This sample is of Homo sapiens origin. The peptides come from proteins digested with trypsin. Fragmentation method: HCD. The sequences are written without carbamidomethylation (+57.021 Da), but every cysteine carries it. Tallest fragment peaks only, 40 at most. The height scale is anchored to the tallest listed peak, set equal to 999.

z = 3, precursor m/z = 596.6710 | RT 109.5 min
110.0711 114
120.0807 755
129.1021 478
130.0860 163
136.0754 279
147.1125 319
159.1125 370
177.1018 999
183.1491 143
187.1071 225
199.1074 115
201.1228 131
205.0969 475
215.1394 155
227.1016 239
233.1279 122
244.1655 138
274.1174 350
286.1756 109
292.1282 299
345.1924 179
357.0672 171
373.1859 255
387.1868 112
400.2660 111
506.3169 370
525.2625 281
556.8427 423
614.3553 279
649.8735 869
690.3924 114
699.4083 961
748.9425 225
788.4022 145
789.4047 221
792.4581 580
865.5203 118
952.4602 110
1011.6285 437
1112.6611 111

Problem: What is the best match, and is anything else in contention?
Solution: GFSVVADTPELQRIKK (0.99)

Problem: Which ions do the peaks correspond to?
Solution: 120.08 -> imm(F), 129.10 -> y1-18, 130.09 -> y1-17, 147.11 -> y1, 159.11 -> internal SV-28, 177.10 -> a2, 187.11 -> internal SV, 199.11 -> internal TP, 205.10 -> b2, 227.10 -> internal PE, 274.12 -> b3-18, 286.18 -> internal SVV, 292.13 -> b3, 373.19 -> b4-18, 387.19 -> internal VADT, 506.32 -> y8(2+), 556.84 -> y9(2+), 614.36 -> y10(2+), 649.87 -> y11(2+), 699.41 -> y12(2+), 748.94 -> y13(2+), 792.46 -> y14(2+), 1011.63 -> y8

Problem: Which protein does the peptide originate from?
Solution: LIM and SH3 domain protein 1 (LASP1, Q14847), residues 97 to 112.